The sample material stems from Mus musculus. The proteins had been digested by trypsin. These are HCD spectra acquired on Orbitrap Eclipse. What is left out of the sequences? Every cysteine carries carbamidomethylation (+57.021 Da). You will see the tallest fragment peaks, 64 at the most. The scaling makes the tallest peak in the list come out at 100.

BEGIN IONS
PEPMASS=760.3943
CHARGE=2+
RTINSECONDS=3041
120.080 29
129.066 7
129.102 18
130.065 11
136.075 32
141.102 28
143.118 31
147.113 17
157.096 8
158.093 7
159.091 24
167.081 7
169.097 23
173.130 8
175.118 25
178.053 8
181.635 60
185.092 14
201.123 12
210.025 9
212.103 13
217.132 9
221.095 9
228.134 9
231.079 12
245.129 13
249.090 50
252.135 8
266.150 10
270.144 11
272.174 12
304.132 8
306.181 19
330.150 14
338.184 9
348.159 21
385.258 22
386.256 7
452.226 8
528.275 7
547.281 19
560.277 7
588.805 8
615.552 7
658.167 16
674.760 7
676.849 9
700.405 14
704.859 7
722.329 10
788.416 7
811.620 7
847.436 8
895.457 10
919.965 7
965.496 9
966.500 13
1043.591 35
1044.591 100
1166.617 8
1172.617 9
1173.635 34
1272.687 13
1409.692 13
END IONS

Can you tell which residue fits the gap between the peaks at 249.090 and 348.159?
A difference of 99.069 is observed; it matches valine (V), residue mass 99.068.

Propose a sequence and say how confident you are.
M[Oxidation]TVEPFVSLDLPR
Conf.: 99%

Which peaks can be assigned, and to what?
* 249.090 = b2
* 1043.591 = y9
* 120.080 = imm F
* 175.118 = y1
* 385.258 = y3
* 348.159 = b3
* 700.405 = y6
* 330.150 = b3-18
* 185.092 = b2-64
* 272.174 = y2
* 231.079 = b2-18
* 221.095 = a2
* 1172.617 = y10
* 158.093 = y1-17